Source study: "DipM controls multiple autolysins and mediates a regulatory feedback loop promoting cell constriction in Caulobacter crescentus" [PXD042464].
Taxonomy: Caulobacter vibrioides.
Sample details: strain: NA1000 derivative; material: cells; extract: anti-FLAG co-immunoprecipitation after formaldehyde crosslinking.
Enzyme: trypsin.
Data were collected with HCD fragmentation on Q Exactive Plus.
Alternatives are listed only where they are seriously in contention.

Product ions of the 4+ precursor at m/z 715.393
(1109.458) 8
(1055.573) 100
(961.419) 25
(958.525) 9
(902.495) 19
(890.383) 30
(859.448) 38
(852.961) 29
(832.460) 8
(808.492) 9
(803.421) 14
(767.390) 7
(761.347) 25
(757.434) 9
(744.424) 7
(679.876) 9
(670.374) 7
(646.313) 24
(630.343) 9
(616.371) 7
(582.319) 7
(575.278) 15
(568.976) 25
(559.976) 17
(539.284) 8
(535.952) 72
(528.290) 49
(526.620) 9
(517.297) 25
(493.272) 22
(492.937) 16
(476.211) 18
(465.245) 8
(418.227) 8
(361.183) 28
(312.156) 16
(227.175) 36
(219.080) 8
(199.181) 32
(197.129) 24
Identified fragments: 418.23 -> y4, 517.30 -> y5, 616.37 -> y6, 744.42 -> y7, 859.45 -> y8, 958.53 -> y9, 1055.57 -> y10, 528.29 -> y10++, 219.08 -> b2, 670.37 -> b13++, 492.94 -> b14+++, 803.42 -> b15++, 535.95 -> b15+++, 852.96 -> b16++, 568.98 -> b16+++, 902.50 -> b17++, 197.13 -> internal VP, 312.16 -> internal PVD, 465.25 -> internal VVHE, 539.28 -> internal PVDQV, 493.27 -> b14+++ isotope
First choice: SMKPAEALANKVVHEVVPVDQVVEAAK, probability 0.90
Formula: C126H212N34O39S
Calculated mass: 2857.5372 Da
Cleavages seen: 12 of 26
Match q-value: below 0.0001